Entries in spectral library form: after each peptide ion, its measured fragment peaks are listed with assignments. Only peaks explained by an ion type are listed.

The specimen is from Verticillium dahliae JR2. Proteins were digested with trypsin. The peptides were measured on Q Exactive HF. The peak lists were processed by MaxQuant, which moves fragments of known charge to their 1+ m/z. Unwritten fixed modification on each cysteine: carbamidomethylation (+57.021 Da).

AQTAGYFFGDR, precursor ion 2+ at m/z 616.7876
101.071=0.03 "imm. Q",120.081=0.08 "imm. F"
136.076=0.13 "imm. Y",145.097=0.08 "internal TA-CO"
155.082=0.06 "internal TA-H2O",158.092=0.03 "y(1)-NH3"
172.108=0.02 "a(2)",173.092=0.07 "internal TA"
175.119=0.35 "y(1)",183.077=0.31 "b(2)-NH3"
200.103=0.52 "b(2)",212.103=0.07 "internal QT-H2O"
230.115=0.06 "internal QT",273.119=0.02 "y(2)-NH3"
283.140=0.21 "b(3)-H2O",284.125=0.03 "b(3)-NH3"
292.129=0.03 "internal AGY",301.151=0.13 "b(3)"
330.142=0.02 "y(3)-NH3",347.168=0.12 "y(3)"
354.178=0.03 "b(4)-H2O",368.161=0.03 "internal GYF"
394.171=0.02 "y(6)-NH3(2+)",477.209=0.07 "y(4)-NH3"
494.235=0.28 "y(4)",508.234=0.02 "y(9)-H2O(2+)"
641.306=0.29 "y(5)",804.367=0.19 "y(6)"
861.391=0.80 "y(7)",932.429=0.48 "y(8)"
1033.476=1.00 "y(9)"
Assignment confidence: confident, 99%

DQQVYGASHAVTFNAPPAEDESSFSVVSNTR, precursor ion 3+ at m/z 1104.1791
244.093=0.10 "b(2)",266.148=0.03 "internal APP"
298.139=0.02 "internal PAE",355.121=0.02 "b(3)-NH3"
363.165=0.03 "internal TFN",372.151=0.14 "b(3)"
395.193=0.07 "internal PPAE",454.197=0.02 "b(4)-NH3"
471.219=0.07 "b(4)",477.240=0.16 "y(4)"
510.221=0.06 "internal PPAED",576.314=0.12 "y(5)"
762.412=0.11 "y(7)",909.474=0.08 "y(8)"
996.510=0.07 "y(9)",1057.463=0.09 "b(10)"
1083.538=0.12 "y(10)",1156.533=0.21 "b(11)"
1212.587=0.11 "y(11)",1257.588=0.02 "b(12)"
1327.607=0.12 "y(12)",1456.662=0.04 "y(13)"
1518.689=0.15 "b(14)",1527.673=0.03 "y(14)"
1589.730=0.55 "b(15)",1624.746=0.18 "y(15)"
1721.803=1.00 "y(16)"
Assignment confidence: confident, 99%